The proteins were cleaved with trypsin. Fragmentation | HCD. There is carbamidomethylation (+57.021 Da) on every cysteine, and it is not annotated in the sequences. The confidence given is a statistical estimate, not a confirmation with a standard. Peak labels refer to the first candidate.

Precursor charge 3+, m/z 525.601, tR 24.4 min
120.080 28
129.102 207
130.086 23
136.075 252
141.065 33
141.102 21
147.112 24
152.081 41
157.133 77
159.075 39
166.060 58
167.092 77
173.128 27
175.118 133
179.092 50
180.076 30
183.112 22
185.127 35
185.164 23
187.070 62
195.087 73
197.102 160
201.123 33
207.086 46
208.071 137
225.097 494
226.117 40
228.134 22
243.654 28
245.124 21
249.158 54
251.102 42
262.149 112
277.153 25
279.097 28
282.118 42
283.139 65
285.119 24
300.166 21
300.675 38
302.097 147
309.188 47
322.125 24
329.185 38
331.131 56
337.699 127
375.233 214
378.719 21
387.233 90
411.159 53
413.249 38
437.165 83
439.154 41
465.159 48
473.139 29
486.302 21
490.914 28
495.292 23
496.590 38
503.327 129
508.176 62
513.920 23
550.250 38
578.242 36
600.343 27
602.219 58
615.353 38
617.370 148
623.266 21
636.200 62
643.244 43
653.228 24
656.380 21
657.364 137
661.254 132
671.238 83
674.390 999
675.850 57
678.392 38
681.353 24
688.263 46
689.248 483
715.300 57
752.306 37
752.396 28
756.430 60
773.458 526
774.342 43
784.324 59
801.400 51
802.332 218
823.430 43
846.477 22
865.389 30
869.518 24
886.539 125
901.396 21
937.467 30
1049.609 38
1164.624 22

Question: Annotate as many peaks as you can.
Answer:
m/z 175.118: y1
m/z 262.149: y2
m/z 375.233: y3
m/z 503.327: y4
m/z 617.370: y5
m/z 309.188: y5++
m/z 674.390: y6
m/z 337.699: y6++
m/z 773.458: y7
m/z 387.233: y7++
m/z 886.539: y8
m/z 1049.609: y9
m/z 1164.624: y10
m/z 675.850: y12++
m/z 496.590: y13+++
m/z 225.097: b2
m/z 282.118: b3
m/z 411.159: b4
m/z 689.248: b6
m/z 802.332: b7
m/z 901.396: b8
m/z 245.124: y2-NH3
m/z 486.302: y4-NH3
m/z 243.654: y4-NH3++
m/z 600.343: y5-NH3
m/z 300.675: y5-NH3++
m/z 656.380: y6-H2O
m/z 657.364: y6-NH3
m/z 329.185: y6-NH3++
m/z 756.430: y7-NH3
m/z 378.719: y7-NH3++
m/z 869.518: y8-NH3
m/z 207.086: b2-H2O
m/z 508.176: b5-H2O
m/z 671.238: b6-H2O
m/z 784.324: b7-H2O
m/z 197.102: a2
m/z 661.254: a6
m/z 774.342: a7
m/z 159.075: int(GQ(deam)-CO)
m/z 167.092: int(HG-CO)
m/z 173.128: int(LS-CO)
m/z 183.112: int(LS-H2O)
m/z 187.070: int(GQ(deam))
m/z 195.087: int(HG)
m/z 201.123: int(LS)
m/z 249.158: int(YL-CO)
m/z 251.102: int(DY-CO)
m/z 277.153: int(YL)
m/z 279.097: int(DY)
m/z 300.166: int(GNK)
m/z 302.097: int(GQ(deam)D)
m/z 413.249: int(GNKL)
m/z 439.154: int(HGQ(deam)D)
m/z 465.159: int(GQ(deam)DY)
m/z 136.075: Imm-Y

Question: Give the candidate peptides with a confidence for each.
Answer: SHGQ(deam)DYLVGNKLSR
Match confidence: very strong